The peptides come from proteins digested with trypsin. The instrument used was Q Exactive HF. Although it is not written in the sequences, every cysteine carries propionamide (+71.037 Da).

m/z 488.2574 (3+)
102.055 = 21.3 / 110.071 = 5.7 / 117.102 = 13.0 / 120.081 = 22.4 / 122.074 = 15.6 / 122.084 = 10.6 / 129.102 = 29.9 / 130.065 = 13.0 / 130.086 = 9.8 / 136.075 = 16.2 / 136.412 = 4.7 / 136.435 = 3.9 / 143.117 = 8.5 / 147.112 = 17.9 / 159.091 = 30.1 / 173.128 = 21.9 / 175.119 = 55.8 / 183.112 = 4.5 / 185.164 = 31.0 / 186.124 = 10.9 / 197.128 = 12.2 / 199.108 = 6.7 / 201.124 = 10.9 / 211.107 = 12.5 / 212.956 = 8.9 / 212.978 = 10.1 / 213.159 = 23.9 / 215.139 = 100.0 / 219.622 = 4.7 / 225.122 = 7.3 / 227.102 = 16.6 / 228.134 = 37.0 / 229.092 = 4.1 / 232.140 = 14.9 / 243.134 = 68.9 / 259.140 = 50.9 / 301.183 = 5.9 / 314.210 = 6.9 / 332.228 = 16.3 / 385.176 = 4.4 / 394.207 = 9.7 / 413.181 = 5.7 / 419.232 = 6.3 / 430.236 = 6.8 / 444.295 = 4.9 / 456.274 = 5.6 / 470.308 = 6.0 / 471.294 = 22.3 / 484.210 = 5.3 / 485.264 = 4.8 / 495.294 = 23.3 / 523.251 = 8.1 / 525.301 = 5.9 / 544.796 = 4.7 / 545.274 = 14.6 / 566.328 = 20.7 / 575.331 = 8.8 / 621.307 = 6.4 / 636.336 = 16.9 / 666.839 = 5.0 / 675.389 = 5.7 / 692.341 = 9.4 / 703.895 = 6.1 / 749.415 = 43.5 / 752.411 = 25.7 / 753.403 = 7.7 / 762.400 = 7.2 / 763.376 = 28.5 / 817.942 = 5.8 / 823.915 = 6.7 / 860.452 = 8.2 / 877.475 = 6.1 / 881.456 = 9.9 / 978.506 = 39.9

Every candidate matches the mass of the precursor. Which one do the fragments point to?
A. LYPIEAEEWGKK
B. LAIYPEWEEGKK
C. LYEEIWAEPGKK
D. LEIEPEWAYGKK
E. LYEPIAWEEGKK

Result: D, LEIEPEWAYGKK. Number of matched b and y ions: 3 for A, 2 for B, 2 for C, 9 for D and 2 for E.

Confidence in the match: 99%
Peak annotations:
102.055 imm. E
129.102 y1-18
130.086 y1-17
136.075 imm. Y
147.112 y1
159.091 imm. W
215.139 a2
225.122 b2-18
243.134 b2
332.228 y3
413.181 internal PEW
485.264 b4
495.294 y4
545.274 y9-18(2+)
566.328 y5
666.839 y11-17(2+)
752.411 y6
881.456 y7
978.506 y8